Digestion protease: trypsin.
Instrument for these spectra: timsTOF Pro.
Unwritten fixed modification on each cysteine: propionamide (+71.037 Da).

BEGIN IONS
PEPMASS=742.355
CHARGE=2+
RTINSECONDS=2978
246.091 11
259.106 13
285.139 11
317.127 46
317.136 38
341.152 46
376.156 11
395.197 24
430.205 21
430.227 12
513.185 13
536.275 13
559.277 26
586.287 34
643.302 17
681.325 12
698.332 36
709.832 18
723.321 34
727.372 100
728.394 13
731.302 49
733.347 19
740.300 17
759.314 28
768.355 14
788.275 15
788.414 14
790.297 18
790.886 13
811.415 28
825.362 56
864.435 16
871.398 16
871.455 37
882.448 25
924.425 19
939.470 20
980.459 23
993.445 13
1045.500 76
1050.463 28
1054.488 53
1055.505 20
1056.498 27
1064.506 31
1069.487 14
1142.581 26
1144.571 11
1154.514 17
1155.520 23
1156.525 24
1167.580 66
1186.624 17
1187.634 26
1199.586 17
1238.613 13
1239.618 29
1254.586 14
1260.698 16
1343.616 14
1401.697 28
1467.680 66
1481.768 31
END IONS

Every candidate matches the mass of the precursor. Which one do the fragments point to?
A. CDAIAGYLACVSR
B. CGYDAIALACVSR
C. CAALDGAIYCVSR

The peptide is CAALDGAIYCVSR (C). Matched b and y fragment ions: 2 for A, 0 for B and 10 for C.

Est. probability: 99%
Fragment matches:
698.332  y(5)
811.415  y(6)
882.448  y(7)
939.470  y(8)
1054.488  y(9)
1167.580  y(10)
1238.613  y(11)
246.091  b(2)
317.127  b(3)
430.205  b(4)
864.435  y(7)-H2O
733.347  parent-H2O++